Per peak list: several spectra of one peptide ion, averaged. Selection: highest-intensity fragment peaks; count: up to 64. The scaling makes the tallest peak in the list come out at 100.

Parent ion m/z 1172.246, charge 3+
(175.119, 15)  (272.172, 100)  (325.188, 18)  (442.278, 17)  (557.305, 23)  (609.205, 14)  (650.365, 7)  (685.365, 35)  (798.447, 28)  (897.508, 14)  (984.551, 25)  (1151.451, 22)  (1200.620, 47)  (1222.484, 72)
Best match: C[Pyro-carbamidomethyl]QHAEQTAQNAPLNLQTLEAISESVLQDVAPR
Probability correct: 90%
Calculated mass: 3513.7158 Da
Bond coverage: 12 of 31
Organism: Escherichia coli
Order not fixed by the main ion series: C1-E5, Q6-N10, P12-I21, S22-E23, V29-A30
Identified fragments: y(1) = 175.119, y(2) = 272.172, PLN internal = 325.188, y(4) = 442.278, y(5) = 557.305, b(5) = 609.205, y(6) = 685.365, y(7) = 798.447, y(8) = 897.508, y(9) = 984.551, b(10) = 1151.451, y(11) = 1200.620, b(11) = 1222.484

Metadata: Taxon: Escherichia coli. Fragmented using HCD.